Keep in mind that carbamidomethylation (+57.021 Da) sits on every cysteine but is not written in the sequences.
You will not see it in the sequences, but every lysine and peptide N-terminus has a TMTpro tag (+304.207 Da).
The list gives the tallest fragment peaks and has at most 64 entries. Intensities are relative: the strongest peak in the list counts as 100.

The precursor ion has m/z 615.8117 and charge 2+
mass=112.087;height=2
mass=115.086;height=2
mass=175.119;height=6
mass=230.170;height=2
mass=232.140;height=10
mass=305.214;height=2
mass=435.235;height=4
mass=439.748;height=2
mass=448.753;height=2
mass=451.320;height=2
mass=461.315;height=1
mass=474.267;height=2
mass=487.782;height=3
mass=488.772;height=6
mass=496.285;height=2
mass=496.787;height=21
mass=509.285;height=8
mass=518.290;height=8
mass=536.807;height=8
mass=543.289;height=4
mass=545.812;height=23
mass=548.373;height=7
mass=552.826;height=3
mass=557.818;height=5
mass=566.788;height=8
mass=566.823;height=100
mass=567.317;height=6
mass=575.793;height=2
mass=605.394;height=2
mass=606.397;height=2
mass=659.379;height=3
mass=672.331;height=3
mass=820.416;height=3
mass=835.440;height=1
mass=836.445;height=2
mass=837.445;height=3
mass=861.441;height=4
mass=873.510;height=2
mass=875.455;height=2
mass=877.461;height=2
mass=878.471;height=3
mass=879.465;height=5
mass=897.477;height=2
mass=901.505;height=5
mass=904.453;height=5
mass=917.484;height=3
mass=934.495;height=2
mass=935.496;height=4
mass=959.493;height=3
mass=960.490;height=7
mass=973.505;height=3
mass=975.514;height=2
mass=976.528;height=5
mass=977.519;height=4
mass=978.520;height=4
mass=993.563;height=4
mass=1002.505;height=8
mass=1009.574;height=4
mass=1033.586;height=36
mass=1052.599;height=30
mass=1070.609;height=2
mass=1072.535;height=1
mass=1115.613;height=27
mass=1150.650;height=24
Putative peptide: RES[Phospho]IEGR [0.99]
PTMs: phosphorylation on S3
Precursor mass error: -0.1 ppm
Bond coverage: 4 of 6
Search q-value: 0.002
Taxon: Mus musculus
Assignments: 112.087 [imm. R-NH3]; 175.119 [y1]; 232.140 [y2]; 305.214 [tag ion]; 461.315 [b1]; 474.267 [y4]; 543.289 [y5-H3PO4]; 566.823 [precursor-H3PO4^2]; 659.379 [b3-H3PO4]; 672.331 [y6-H3PO4]; 901.505 [b5-H3PO4]

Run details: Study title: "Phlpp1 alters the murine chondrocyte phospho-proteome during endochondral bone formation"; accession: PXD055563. Species sampled: Mus musculus. Sample details: material: chondrocytes; extract: phosphopeptide enriched (Fe-NTA); fraction: 03. Digestion protease: trypsin. Spectra were acquired on Orbitrap Fusion Lumos.